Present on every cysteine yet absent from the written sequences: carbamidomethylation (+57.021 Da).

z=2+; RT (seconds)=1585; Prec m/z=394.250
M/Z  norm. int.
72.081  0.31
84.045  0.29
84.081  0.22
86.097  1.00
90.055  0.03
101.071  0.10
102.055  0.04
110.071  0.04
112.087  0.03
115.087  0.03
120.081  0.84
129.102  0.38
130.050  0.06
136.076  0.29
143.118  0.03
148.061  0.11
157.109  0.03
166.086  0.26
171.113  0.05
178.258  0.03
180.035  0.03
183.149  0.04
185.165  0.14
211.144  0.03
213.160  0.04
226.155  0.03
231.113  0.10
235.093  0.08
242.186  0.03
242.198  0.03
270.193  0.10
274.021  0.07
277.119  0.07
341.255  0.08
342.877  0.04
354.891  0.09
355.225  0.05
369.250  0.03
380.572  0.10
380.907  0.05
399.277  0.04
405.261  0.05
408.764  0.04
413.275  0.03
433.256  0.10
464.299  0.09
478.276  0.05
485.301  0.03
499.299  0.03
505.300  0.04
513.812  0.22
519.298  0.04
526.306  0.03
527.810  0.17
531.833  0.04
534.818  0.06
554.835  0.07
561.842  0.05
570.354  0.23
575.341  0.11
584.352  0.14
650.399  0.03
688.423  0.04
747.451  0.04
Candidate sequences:
* VLKVLSE (strong, 95%)
Modified residues: none | Elemental formula: C36H66N8O11 | Monoisotopic mass: 786.4851 Da | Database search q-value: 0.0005
Interpreted peaks: 72.081 (immonium V) | 84.045 (immonium E-H2O) | 84.081 (immonium K-NH3) | 86.097 (immonium L/I) | 102.055 (immonium E) | 130.050 (y1-H2O) | 148.061 (y1) | 185.165 (a2) | 213.160 (b2) | 235.093 (y2) | 341.255 (b3) | 575.341 (y5) | 688.423 (y6)

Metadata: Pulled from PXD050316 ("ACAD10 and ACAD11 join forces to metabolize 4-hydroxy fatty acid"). Organism: Homo sapiens. Sample conditions: material: cell lysate affinity pull-down; extract: anti-HA pull-down. The proteins underwent Glu-C digestion. Fragmentation by HCD; spectra measured on Orbitrap Fusion Lumos.